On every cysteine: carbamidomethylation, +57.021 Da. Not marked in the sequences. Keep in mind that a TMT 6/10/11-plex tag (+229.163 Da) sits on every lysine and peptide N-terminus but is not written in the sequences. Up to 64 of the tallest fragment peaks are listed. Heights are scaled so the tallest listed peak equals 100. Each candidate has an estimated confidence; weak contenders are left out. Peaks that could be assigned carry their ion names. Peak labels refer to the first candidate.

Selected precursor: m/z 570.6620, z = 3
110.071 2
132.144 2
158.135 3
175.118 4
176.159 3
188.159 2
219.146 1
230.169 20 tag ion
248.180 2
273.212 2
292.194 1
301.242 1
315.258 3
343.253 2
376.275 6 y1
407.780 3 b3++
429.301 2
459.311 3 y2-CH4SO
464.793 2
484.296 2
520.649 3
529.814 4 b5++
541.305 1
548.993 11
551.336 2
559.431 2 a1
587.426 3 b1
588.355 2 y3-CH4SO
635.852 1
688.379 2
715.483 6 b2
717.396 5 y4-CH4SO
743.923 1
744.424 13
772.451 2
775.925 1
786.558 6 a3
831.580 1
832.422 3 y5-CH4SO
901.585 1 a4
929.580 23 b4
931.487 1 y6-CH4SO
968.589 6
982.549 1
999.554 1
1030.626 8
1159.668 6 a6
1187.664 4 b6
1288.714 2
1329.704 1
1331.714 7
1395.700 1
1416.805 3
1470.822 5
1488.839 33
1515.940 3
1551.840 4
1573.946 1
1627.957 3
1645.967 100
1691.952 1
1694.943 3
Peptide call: KQVDEEM[Oxidation]K (high)
Molecular formula: C65[13C]12H131N14[15N]3O23S; Explained intensity: 28%; Cleavages seen: 7 of 7; Order not shown by the fragments: none

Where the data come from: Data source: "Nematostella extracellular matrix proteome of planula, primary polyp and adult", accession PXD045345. The biological source of the sample is Nematostella vectensis. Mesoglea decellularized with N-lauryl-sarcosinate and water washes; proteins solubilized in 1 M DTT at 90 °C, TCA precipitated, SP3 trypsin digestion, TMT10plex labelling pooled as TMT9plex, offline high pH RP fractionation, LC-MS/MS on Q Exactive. Peptides were generated by digestion with trypsin. MS used: Q Exactive.